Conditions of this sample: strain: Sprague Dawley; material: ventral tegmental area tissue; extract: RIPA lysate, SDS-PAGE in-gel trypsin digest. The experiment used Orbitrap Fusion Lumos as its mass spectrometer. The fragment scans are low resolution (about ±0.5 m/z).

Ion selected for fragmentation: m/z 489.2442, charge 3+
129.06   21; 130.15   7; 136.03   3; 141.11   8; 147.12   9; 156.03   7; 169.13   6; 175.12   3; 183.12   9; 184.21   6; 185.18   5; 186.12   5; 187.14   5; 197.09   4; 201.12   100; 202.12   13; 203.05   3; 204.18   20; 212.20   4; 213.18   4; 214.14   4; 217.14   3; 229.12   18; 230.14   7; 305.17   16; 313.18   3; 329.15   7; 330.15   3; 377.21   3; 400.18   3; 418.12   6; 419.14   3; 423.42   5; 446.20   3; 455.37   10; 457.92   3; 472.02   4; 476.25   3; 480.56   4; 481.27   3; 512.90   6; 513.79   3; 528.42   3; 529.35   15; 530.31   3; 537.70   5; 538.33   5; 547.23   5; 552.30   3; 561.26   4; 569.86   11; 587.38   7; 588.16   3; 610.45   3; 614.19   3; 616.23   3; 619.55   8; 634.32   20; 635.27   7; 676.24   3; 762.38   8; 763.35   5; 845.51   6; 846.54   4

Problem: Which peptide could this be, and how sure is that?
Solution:
1. DLVNDM[+15.9949]KSELTGK	high, 99%

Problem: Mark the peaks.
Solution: 147.12 y1+; 204.18 y2+; 305.17 y3+; 547.23 y5+; 634.32 y6+; 762.38 y7+; 455.37 y8++; 569.86 y10++; 619.55 y11++; 229.12 b2+; 129.06 y1-H2O+; 186.12 y2-H2O+; 201.12 a2+; 635.27 y6+ isotope; 763.35 y7+ isotope

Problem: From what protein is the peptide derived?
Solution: Annexin A5 (Anxa5, P14668), residues 62 to 74.

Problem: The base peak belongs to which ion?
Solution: m/z 201.12, ion a2+, the first 2 residues (DL), charge 1+, minus CO.